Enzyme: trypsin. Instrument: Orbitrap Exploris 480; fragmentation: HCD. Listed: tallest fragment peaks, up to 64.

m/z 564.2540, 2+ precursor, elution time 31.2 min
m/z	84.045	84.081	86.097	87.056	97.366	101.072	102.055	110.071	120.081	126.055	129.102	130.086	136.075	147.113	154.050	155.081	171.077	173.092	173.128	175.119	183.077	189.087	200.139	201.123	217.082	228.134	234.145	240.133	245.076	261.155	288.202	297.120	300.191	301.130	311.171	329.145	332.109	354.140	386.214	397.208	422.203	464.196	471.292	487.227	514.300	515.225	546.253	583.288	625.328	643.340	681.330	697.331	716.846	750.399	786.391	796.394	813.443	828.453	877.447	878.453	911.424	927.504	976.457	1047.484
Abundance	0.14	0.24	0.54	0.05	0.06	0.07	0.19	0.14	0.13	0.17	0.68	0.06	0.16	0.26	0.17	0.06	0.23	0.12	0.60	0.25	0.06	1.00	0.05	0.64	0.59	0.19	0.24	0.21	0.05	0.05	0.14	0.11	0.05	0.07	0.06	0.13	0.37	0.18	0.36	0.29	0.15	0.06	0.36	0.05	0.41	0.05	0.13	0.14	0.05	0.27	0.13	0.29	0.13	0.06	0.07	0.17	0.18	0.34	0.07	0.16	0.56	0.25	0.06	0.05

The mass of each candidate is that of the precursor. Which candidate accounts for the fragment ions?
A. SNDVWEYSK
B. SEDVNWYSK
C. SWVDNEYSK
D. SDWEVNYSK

The answer is B. Looking at matched b and y ions, we get 3 for A, 9 for B, 3 for C and 3 for D.

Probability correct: 0.99
Peak assignments: immonium E-H2O = 84.045; immonium K-NH3 = 84.081; immonium N = 87.056; immonium E = 102.055; y1-H2O = 129.102; y1-NH3 = 130.086; immonium Y = 136.075; y1 = 147.113; a2 = 189.087; b2 = 217.082; y2 = 234.145; DVN internal = 329.145; b3 = 332.109; y3 = 397.208; NWY internal = 464.196; DVNW internal = 515.225; y4 = 583.288; y5 = 697.331; y6 = 796.394; y7 = 911.424